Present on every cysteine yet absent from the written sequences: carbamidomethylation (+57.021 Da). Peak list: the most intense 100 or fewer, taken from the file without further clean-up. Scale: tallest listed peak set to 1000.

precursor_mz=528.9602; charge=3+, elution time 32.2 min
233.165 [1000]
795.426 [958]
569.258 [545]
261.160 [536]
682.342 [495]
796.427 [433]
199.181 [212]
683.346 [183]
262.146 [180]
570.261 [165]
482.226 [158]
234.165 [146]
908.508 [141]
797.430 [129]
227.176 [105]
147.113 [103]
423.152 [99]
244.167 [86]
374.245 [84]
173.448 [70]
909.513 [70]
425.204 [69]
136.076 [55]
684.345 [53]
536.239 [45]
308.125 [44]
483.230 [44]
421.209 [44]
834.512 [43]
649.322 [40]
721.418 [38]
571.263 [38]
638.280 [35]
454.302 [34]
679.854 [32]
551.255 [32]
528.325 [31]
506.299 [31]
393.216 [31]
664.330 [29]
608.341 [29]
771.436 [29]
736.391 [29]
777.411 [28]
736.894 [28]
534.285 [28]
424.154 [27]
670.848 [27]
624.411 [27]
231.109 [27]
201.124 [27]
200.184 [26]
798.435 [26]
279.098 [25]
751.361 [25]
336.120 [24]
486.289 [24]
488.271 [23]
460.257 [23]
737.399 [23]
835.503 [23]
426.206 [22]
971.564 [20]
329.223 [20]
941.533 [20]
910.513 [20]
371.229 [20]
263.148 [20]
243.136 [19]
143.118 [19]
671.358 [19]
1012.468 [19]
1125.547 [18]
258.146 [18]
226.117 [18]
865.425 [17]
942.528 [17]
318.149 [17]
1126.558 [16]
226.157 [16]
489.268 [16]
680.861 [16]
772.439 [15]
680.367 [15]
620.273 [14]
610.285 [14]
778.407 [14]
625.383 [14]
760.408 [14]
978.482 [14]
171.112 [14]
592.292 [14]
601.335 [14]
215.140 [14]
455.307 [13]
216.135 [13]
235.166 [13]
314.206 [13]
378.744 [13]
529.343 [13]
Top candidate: ILEEEHLINFLSK
Estimated probability: 90%
Elemental formula: C73H117N17O22
Calculated monoisotopic mass: 1583.8559 Da
Error: +1.8 ppm
Cleavages seen: 7 of 12
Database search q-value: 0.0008
Protein: Nicotinate phosphoribosyltransferase (pncB, D5RBZ8)
Location: 82-94
Species: Fusobacterium nucleatum
Measured neutral mass: 1583.859 Da
Residues whose order the peaks leave open: N9-S12
Fragment matches:
y1 147.113
a2 199.181
a2 iso1 200.184
y2-H2O 216.135
b2 227.176
y3-H2O 329.223
y8^2 486.289
b8^2 489.268
y5 608.341
y11-H2O^2 670.848
y11^2 679.854
y6 721.418
y12^2 736.391
y12^2 iso1 736.894
y12^2 iso2 737.399
b6 751.361
y7 834.512
y8 971.564

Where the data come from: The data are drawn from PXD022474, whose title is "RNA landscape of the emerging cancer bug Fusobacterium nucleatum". The sample is from Fusobacterium nucleatum subsp. nucleatum ATCC 23726. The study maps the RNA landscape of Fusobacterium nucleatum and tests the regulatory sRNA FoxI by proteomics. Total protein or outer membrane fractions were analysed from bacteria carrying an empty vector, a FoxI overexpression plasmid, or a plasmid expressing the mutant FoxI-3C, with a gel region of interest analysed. Digestion was done with trypsin. Fragmentation was carried out by HCD, with Orbitrap Fusion as the instrument.